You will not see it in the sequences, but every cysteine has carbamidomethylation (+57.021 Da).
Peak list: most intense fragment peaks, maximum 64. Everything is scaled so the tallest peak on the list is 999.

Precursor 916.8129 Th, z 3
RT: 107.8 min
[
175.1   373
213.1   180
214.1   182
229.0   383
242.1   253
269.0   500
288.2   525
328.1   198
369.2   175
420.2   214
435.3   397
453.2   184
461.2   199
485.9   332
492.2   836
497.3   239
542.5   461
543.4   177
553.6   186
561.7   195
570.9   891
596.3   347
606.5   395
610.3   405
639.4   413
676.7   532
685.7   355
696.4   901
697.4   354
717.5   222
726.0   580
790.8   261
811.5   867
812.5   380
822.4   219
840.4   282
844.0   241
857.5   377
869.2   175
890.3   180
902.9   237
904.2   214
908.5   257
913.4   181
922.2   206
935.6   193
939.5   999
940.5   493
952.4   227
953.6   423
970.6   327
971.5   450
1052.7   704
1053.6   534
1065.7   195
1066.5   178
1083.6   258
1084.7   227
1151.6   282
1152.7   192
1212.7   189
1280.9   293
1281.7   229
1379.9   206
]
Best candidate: QLAANETEIIGAGTVEVLQDGFGFLR (prob. 99%)
Modifications: none; Molecular formula: C122H194N32O40; Calculated monoisotopic mass: 2747.4130 Da; Mass error: +1.4 ppm; Explained intensity: 52%; Bonds covered: 15 of 25; Neutral mass: 2747.417 Da
Marked peaks: 175.1 [y1] | 288.2 [y2] | 435.3 [y3] | 492.2 [y4] | 639.4 [y5] | 696.4 [y6] | 811.5 [y7] | 939.5 [y8] | 1052.7 [y9] | 1151.6 [y10] | 1379.9 [y12] | 890.3 [y17++] | 242.1 [b2] | 857.5 [b8] | 970.6 [b9] | 1083.6 [b10] | 685.7 [b14++] | 610.3 [b6-NH3] | 952.4 [b9-H2O] | 726.0 [b15-H2O++] | 214.1 [a2] | 697.4 [y6 isotope] | 812.5 [y7 isotope] | 940.5 [y8 isotope] | 1053.6 [y9 isotope] | 1152.7 [y10 isotope]

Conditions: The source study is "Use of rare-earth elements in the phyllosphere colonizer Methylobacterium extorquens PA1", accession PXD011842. Species: Methylorubrum extorquens PA1. Cells lysed in 8 M urea by sonication, reduced with TCEP, alkylated with iodoacetamide, trypsin-digested, C18-desalted; nanoLC on a 50 cm EASY-Spray C18 column, Orbitrap Fusion DDA top-speed with HCD and ion-trap MS2. Recorded for this sample: strain: PA1; material: bacterial cells. The proteins were cleaved with trypsin. For these measurements the instrument was Orbitrap Fusion and fragmentation was done by HCD. The fragment scans are low resolution (about ±0.5 m/z).